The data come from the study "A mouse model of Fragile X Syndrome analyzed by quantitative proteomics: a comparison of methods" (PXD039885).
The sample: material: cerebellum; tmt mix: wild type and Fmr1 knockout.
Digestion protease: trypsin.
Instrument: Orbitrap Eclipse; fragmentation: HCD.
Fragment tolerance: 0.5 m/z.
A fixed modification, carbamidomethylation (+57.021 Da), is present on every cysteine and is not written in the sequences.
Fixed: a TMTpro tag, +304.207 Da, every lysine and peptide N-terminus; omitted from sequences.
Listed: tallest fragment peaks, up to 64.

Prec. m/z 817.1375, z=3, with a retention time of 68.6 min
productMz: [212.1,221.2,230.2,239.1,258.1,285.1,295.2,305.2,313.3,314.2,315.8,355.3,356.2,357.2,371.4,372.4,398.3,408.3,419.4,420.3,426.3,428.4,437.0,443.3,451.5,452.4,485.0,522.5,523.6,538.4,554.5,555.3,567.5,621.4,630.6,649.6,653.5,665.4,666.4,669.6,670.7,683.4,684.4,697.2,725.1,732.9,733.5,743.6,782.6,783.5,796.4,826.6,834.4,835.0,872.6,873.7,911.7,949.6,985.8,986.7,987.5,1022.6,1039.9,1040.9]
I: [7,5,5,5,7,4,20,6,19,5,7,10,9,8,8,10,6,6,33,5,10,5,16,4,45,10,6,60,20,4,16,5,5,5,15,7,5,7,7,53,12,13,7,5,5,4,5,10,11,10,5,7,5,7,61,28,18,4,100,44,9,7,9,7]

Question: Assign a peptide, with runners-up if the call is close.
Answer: NPNLEIPNTLQELFAK (secure, 99%)

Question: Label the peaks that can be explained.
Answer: 372.4: b4^2; 419.4: b1; 420.3: b1 isotope; 437.0: b5^2; 451.5: y1; 452.4: y1 isotope; 522.5: y2; 523.6: y2 isotope; 630.6: b3; 649.6: b9^2; 669.6: y3; 670.7: y3 isotope; 743.6: b4; 782.6: y4; 872.6: b5; 873.7: b5 isotope; 911.7: y5; 985.8: b6; 986.7: b6 isotope; 1039.9: y6; 1040.9: y6 isotope

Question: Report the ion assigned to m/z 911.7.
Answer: m/z 911.7 is labelled y5, which refers to the last 5 residues (ELFAK), charge 1+.

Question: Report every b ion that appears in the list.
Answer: b1, b3, b4, b5, b6 and b9.